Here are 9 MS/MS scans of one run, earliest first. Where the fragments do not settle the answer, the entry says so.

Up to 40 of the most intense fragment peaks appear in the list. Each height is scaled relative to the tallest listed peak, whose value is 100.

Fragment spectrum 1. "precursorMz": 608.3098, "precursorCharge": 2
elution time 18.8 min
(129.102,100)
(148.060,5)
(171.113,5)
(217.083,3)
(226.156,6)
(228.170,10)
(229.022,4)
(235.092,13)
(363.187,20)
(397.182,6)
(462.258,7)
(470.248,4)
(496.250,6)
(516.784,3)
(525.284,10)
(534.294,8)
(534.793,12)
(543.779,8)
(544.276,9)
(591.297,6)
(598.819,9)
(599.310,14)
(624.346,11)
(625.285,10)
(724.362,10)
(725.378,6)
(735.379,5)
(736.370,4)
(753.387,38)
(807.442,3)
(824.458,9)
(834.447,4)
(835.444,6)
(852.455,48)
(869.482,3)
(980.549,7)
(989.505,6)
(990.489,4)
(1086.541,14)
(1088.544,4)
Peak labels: 148.06 [y1], 235.09 [y2], 363.19 [y3], 462.26 [y4], 591.30 [y5], 1086.54 [y11], 543.78 [y11^2], 226.16 [b2], 525.28 [b6], 624.35 [b7], 753.39 [b8], 852.46 [b9], 980.55 [b10], 534.29 [b11^2], 217.08 [y2-H2O], 735.38 [b8-H2O], 736.37 [b8-NH3], 834.45 [b9-H2O], 824.46 [a9], 598.82 [prec-H2O^2], 599.31 [prec-NH3^2], 228.17 [VK internal], 397.18 [PGGGQ internal], 496.25 [PGGGQV internal], 534.79 [b11^2+i], 544.28 [y11^2+i], 835.44 [b9-H2O+i]
Hits:
* KPGGGQVEVKSE picked at isotope +1 | very likely
Mods: none
Formula: C51H87N15O19
Explained intensity: 65%
Backbone bonds with an ion: 8 of 11

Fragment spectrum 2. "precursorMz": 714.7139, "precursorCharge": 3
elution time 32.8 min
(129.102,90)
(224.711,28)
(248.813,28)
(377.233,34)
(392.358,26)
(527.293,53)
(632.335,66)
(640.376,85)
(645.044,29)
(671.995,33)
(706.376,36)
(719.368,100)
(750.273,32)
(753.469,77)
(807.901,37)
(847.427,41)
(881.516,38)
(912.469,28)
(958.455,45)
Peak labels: nothing assigned
Hits: unassigned

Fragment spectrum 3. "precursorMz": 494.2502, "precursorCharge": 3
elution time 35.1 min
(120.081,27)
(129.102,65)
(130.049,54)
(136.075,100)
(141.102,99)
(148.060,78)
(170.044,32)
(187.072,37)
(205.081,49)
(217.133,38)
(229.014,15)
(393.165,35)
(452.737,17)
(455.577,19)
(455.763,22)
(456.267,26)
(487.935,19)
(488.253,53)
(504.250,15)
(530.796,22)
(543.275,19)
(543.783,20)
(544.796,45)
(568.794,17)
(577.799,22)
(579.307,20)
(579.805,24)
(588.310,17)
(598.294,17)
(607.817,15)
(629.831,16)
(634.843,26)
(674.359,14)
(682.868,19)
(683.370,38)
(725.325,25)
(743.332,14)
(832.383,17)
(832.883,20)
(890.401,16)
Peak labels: 148.06 [y1], 205.08 [y2], 393.17 [y4], 452.74 [b7^2], 488.25 [b8^2], 544.80 [b9^2], 588.31 [b10^2], 130.05 [y1-H2O], 187.07 [y2-H2O], 579.31 [b10-H2O^2], 579.81 [b10-NH3^2], 629.83 [b11-H2O^2], 120.08 [imm(F)]
Hits:
* KTAE(+57.02)NFRALSTGE | toss-up
* (+57.02)-KTAENFRALSTGE | long shot

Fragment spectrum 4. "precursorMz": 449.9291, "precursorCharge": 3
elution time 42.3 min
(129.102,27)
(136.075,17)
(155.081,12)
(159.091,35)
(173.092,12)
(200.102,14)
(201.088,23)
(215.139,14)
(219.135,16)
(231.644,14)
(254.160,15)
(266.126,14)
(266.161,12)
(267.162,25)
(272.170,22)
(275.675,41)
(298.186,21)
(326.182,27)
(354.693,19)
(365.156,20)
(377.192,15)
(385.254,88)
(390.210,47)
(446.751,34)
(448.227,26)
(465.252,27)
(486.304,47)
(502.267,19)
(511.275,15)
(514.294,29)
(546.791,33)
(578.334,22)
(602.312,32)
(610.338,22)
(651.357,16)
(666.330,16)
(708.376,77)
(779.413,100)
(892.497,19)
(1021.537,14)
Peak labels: 610.34 [y10^2], 136.08 [imm(Y)]
Hits:
* KVKQRIDYANL | long shot

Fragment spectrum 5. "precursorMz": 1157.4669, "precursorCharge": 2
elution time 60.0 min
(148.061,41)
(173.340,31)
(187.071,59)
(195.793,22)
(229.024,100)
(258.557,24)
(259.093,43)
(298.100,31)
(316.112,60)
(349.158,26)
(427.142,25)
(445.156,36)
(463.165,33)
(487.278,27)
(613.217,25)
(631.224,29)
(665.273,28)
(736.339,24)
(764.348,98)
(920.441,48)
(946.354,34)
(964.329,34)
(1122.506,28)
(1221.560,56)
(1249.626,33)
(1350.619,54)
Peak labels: 148.06 [y1], 463.17 [y4], 964.33 [y9], 665.27 [b5], 764.35 [b6], 920.44 [b8], 1122.51 [b10], 1221.56 [b11], 1350.62 [b12], 259.09 [y2-H2O], 316.11 [y3-H2O], 445.16 [y4-H2O], 187.07 [EG internal]
Hits:
* KDYEEVGVDSVEGEGEEEGEE | very likely
Mods: none
Formula: C94H140N22O46
Precursor mass error: -4.3 ppm
Explained intensity: 59%
Backbone bonds with an ion: 8 of 20
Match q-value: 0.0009
Specificity: one end was not made by the enzyme

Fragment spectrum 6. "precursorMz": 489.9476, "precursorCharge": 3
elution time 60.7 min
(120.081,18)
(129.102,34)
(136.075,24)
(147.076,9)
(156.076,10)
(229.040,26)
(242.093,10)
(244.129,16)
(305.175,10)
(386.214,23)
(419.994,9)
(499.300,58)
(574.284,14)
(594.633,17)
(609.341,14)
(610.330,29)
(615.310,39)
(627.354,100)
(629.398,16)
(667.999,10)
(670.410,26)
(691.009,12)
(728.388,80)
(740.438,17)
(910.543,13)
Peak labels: 386.21 [y3], 499.30 [y4], 627.35 [y5], 740.44 [y6], 910.54 [y8], 244.13 [b2], 615.31 [b6], 728.39 [b7], 610.33 [y5-NH3]
Hits:
* KN(+0.98)NTVGLIQLNRP | very likely
* KNN(+0.98)TVGLIQLNRP | long shot
Mods: deamidation on N2
Formula: C63H110N20O20
Precursor mass error: +0.3 ppm
Explained intensity: 59%
Backbone bonds with an ion: 7 of 12
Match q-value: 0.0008

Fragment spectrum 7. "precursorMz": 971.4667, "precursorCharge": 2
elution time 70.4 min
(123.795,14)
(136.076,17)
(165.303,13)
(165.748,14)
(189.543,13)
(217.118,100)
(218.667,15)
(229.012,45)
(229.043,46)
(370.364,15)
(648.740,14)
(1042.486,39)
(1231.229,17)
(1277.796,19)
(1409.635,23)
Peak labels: 217.12 [y2], 1042.49 [b11], 1409.64 [b14], 136.08 [imm(Y)]
Hits:
* KAAEAGGAEEQYGFLTTPT picked at isotope +1 | toss-up

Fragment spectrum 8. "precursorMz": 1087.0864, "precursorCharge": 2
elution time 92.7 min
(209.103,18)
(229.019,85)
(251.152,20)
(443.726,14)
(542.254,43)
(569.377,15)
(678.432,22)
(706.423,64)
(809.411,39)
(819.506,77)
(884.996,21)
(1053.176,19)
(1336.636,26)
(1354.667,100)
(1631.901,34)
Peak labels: 542.25 [y5], 809.41 [y8], 1354.67 [y13], 569.38 [b6], 706.42 [b7], 819.51 [b8], 1631.90 [b16], 885.00 [b17^2], 1336.64 [y13-H2O], 678.43 [a7], 209.10 [AH internal], 251.15 [HL internal]
Hits:
* LVTLAAHLPAEFTPAVHASLD | very likely
Mods: none
Formula: C100H157N25O29
Precursor mass error: +0.2 ppm
Explained intensity: 80%
Backbone bonds with an ion: 6 of 20
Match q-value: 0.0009
Specificity: one end was not made by the enzyme

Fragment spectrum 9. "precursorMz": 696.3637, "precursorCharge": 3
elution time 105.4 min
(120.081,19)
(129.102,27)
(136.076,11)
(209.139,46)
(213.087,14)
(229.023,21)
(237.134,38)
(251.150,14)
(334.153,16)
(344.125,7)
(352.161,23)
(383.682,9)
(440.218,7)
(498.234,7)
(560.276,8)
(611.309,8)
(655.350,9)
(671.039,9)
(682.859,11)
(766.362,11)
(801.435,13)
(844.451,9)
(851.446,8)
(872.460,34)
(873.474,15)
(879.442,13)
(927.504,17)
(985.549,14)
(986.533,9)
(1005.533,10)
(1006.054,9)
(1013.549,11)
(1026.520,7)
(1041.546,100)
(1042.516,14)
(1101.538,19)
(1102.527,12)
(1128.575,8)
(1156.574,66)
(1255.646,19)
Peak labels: 560.28 [y5], 1101.54 [y10], 879.44 [y16^2], 801.44 [b7], 872.46 [b8], 985.55 [b9], 655.35 [b6-H2O], 120.08 [imm(F)]
Hits:
* KISGWTQALPDMVVSHLFG picked at isotope +1 | very likely
Mods: none
Formula: C96H148N24O26S
Explained intensity: 18%
Backbone bonds with an ion: 5 of 18
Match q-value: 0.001

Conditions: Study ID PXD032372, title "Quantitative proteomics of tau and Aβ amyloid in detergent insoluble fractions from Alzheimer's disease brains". This one is from Homo sapiens. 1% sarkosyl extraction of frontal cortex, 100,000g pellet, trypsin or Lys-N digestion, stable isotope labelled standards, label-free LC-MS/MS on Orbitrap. Experimental condition: material: frontal cortex; clinical group: Alzheimer's disease. Digest: Lys-N. Recorded with HCD fragmentation (instrument: Orbitrap Eclipse).